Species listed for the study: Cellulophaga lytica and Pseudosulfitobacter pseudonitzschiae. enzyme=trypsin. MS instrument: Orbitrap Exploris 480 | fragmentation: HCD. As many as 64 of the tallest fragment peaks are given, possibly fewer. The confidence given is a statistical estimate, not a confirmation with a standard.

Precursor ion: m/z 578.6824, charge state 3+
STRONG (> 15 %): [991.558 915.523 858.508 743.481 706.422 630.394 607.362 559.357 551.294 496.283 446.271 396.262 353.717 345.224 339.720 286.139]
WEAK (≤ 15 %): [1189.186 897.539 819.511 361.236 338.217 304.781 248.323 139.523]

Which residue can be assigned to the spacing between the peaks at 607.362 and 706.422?
Gap of 99.060 observed, consistent with residue mass 99.068 for valine (V).

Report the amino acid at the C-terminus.
The residue is arginine (R).

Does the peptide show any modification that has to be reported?
None to report.

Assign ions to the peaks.
345.22,y(3)
446.27,y(4)
559.36,y(5)
630.39,y(6)
743.48,y(7)
858.51,y(8)
915.52,y(9)
607.36,b(5)
706.42,b(6)
353.72,b(6)^2
819.51,b(7)
991.56,b(9)
496.28,b(9)^2
361.24,b(3)-18
286.14,internal IGD

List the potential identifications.
  HKLLDVIGDLALTGIR [very strong, 99%]

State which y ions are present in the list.
y3, y4, y5, y6, y7, y8 and y9.

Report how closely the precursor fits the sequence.
Using the theoretical m/z of 578.6806, one obtains an error of +3.1 ppm.

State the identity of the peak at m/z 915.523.
The signal at m/z 915.523 is annotated y(9): the last 9 residues (GDLALTGIR), charge 1+.

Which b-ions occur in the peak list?
b5, b6, b7 and b9.